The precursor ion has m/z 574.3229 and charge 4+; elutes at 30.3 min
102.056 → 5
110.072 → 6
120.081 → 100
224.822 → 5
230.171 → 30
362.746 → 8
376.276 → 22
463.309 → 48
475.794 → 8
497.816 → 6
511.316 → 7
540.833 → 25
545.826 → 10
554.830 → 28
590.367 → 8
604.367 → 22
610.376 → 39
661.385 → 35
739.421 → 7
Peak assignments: {"y1 +K[TMT6plex]": 376.276, "y2 +S": 463.309, "y3 +F": 610.376, "y4 +E": 739.421, "b2++ +[TMT6plex]-K[TMT6plex]H": 362.746, "b4++ +PE": 475.794, "b5++ +A": 511.316, "b6++ +S": 554.830, "b7++ +V": 604.367, "b8++ +N": 661.385, "b6-H2O++": 545.826, "imm(E)": 102.056, "imm(H)": 110.072, "imm(F)": 120.081, "cleaved tag": 230.171}
Plausible peptides:
#1 [TMT6plex]-K[TMT6plex]HPEASVNFSEFSK[TMT6plex], probability 0.99
Formula: C96[13C]12H167N22[15N]3O29
Calculated mass: 2293.2675 Da
Residues whose order the peaks leave open: K1-H2, P3-E4, F9-S10

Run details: The sample was prepared from Danio rerio. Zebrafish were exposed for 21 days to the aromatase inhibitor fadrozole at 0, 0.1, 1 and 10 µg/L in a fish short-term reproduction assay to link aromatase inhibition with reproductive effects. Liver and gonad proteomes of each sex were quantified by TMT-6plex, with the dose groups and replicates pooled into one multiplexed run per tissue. Sample details: material: testis; time: 21 days exposure. Proteins were digested with trypsin. The experiment used Q Exactive as its mass spectrometer.